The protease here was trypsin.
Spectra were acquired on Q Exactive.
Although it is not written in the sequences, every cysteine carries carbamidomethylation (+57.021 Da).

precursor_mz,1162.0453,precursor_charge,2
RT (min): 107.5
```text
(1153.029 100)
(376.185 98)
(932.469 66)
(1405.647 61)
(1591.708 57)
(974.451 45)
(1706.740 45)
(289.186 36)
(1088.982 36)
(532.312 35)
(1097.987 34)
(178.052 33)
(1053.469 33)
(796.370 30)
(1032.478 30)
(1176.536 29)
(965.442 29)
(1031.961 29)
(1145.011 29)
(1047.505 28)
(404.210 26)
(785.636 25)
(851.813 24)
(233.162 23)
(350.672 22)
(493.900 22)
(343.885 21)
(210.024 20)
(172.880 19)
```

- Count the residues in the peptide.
  19 residues in total.

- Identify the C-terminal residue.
  It is lysine (K).

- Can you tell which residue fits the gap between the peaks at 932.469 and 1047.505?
  Between the peaks lies a gap of 115.036, matching aspartate (D), for which the residue mass is 115.027.

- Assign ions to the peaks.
  a2 (233.162) | y3 (289.186) | b3 (376.185) | y4 (404.210) | y5 (532.312) | y13 2+ (796.370) | y8 (932.469) | y16-H2O 2+ (965.442) | y16 2+ (974.451) | y17 2+ (1031.961) | y9 (1047.505) | b17 2+ (1053.469) | b18 2+ (1088.982) | precursor-H2O 2+ (1153.029) | y10 (1176.536) | y12 (1405.647) | y13 (1591.708) | y14 (1706.740)

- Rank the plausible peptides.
  IFDLQDWTQEDERDKDAAK
How sure: near certain, 99%